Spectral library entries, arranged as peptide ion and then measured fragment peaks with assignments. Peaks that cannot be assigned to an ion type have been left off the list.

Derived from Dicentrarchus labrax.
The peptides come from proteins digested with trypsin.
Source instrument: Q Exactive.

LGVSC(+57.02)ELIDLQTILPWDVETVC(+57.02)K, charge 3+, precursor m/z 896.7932
187.144	34	int TI-CO
201.123	54	int TV
212.103	164	int QT-H2O
215.139	63	int TI
229.118	87	int ID
230.113	43	int QT
242.150	70	int LQ
248.070	35	int SC(+57.02)
256.144	139	int PW-CO
270.181	37	b3
284.139	130	int PW
289.132	36	y2-H2O
307.143	205	y2
325.187	74	int LQT-H2O
343.198	36	int LQT
357.176	65	int DLQ
377.112	53	int SC(+57.02)E
399.166	237	int PWD
403.164	35	int C(+57.02)EL
458.223	37	int DLQT
490.196	61	int SC(+57.02)EL
498.234	140	int PWDV
507.259	170	y4
558.265	36	y9-H2O++
567.268	150	y9++
618.291	42	y5-H2O
627.276	138	int PWDVE
636.302	141	y5
646.285	99	b6
728.325	75	int PWDVET
731.373	53	a7
735.370	137	y6
759.369	186	b7
844.458	65	a8
850.396	276	y7
872.455	196	b8
969.469	71	b9-H2O
987.481	307	b9
1036.474	173	y8
1100.568	165	b10
1115.519	46	y9-H2O
1133.528	999	y9
1246.612	231	y10
1311.659	206	b12-H2O
1329.676	50	b12
1359.693	35	y11
ID confidence: 0.99

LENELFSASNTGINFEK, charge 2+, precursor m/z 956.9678
147.113	183	y1
215.139	430	a2
216.098	194	int NT
226.082	300	int EN-H2O
243.134	523	b2
244.093	871	int EN
258.145	132	y2-H2O
261.159	81	int LF
276.155	155	y2
339.167	222	b3-H2O
340.150	106	b3-NH3
355.124	140	int ENE-H2O
357.176	849	b3
373.136	168	int ENE
391.161	77	int NFE
423.223	153	y3
458.224	148	a4
468.209	176	b4-H2O
469.194	170	b4-NH3
486.219	457	b4
520.241	83	y4-NH3
537.268	671	y4
571.307	122	a5
599.303	135	b5
650.353	102	y5
707.372	229	y6
808.419	288	y7
886.429	391	b8-H2O
905.432	72	y8-NH3
922.465	195	y8
1009.494	486	y9
1080.528	391	y10
1149.545	90	y11-H2O
1150.547	121	y11-NH3
1167.565	999	y11
1296.625	131	y12-H2O
1314.633	879	y12
1427.722	145	y13
1428.722	232	y13 isotope
ID confidence: 0.99

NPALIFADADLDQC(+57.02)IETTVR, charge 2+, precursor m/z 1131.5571
212.103	610	b2
282.181	232	int PAL
283.140	579	b3
368.229	240	a4
379.198	221	b4-NH3
396.224	999	b4
476.282	163	y4
492.283	225	b5-NH3
509.305	221	b5
710.385	176	b7-NH3
1006.498	254	y8
1234.618	197	y10
1235.614	206	y10 isotope
1349.640	216	y11
1420.666	220	y12
1535.704	271	y13
1606.742	399	y14
1607.745	459	y14 isotope
1753.817	652	y15
1866.888	248	y16
ID confidence: 0.99

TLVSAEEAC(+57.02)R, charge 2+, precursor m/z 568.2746
86.097	77	immonium L/I
159.077	11	int SA
159.113	32	int VS-CO
169.097	13	int VS-H2O
173.092	12	int AE-CO
175.119	57	y1
187.107	37	int VS
187.144	999	a2
201.087	17	int AE
215.139	700	b2
288.118	14	int SAE
296.196	13	b3-H2O
314.208	58	b3
318.123	24	y2-NH3
335.149	24	y2
383.228	13	b4-H2O
389.159	28	y3-NH3
406.186	87	y3
535.230	108	y4
646.260	23	y5-H2O
664.271	113	y5
735.309	170	y6
804.328	25	y7-H2O
822.341	497	y7
921.408	261	y8
ID confidence: 0.99